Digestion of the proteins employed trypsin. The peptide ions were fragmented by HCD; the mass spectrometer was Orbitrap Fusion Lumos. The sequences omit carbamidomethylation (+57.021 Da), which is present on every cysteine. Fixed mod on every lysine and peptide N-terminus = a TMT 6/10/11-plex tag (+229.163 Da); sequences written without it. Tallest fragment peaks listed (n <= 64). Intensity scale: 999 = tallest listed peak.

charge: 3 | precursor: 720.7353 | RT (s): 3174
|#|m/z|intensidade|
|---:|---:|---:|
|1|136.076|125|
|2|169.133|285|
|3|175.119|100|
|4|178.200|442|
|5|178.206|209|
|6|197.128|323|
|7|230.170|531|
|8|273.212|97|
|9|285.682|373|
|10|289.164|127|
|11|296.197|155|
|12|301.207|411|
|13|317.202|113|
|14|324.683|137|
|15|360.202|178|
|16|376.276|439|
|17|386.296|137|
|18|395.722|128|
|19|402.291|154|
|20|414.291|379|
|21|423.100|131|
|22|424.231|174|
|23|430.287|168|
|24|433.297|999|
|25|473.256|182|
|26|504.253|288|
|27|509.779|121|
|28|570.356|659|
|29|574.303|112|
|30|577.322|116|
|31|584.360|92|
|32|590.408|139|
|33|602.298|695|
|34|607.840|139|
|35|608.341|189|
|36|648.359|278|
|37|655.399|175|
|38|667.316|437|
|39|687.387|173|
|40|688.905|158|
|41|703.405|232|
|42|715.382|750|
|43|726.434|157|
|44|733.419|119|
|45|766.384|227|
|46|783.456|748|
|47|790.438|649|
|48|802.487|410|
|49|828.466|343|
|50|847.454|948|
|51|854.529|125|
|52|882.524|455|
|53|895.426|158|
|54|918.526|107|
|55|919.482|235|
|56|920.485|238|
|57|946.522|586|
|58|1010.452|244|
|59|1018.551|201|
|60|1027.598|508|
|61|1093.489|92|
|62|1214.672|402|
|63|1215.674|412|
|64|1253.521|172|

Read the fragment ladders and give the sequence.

The precursor ion (m/z 720.7353, charge 3+) has a neutral mass of 2159.184 Da.

In the y series, reading runs from the C-terminus and begins at water plus a proton (19.018):
y1 376.276: +357.258 = K(+229.16)
y2 433.297: +57.021 = G
y3 570.356: +137.059 = H
y4 733.419: +163.063 = Y
y 919.482: +186.063 = a gap, perhaps W, or A + D, or E + G
y 1018.551: +99.069 = V
y 1214.672: +196.121 = a gap, perhaps P + V
From the final y ion to the full peptide (MH+): 945.52 = an unresolved gap

With a proton (1.007) as the starting point, the b ladder from the N-terminus reads:
b1 317.202: +316.195 = S with the terminal +229.16
b2 430.287: +113.085 = L/I
b3 577.322: +147.035 = M(+15.99)
b4 648.359: +71.037 = A
b6 790.438: +142.079 = a mass that would fit A + A
b7 847.454: +57.016 = G
b8 946.522: +99.068 = V

From these steps alone: SLM[Oxidation]A<gap 142.079>GV<gap 196.121>V<gap 186.063>YHGK. Each L may be isoleucine.

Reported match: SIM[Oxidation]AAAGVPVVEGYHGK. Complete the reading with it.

AA accounts for the 142.079 gap (calc. 142.074).
PV accounts for the 196.121 gap (calc. 196.121).
EG accounts for the 186.063 gap (calc. 186.064).
Total: 2159.181 Da calculated, 2159.184 Da from the precursor.

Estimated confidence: 0.99
Matched peaks:
| m/z | ion |
|---|---|
| 136.076 | imm. Y |
| 230.170 | intact tag |
| 285.682 | y3++ |
| 296.197 | internal-VPV |
| 317.202 | b1 |
| 376.276 | y1 |
| 395.722 | y5++ |
| 402.291 | a2 |
| 430.287 | b2 |
| 433.297 | y2 |
| 509.779 | y7++ |
| 570.356 | y3 |
| 577.322 | b3 |
| 584.360 | b4-CH4SO |
| 607.840 | y9++ |
| 608.341 | y9++ 13C |
| 648.359 | b4 |
| 655.399 | b5-CH4SO |
| 726.434 | b6-CH4SO |
| 733.419 | y4 |
| 783.456 | b7-CH4SO |
| 790.438 | b6 |
| 847.454 | b7 |
| 882.524 | b8-CH4SO |
| 918.526 | a8 |
| 919.482 | y6 |
| 920.485 | y6 13C |
| 946.522 | b8 |
| 1018.551 | y7 |
| 1214.672 | y9 |
| 1215.674 | y9 13C |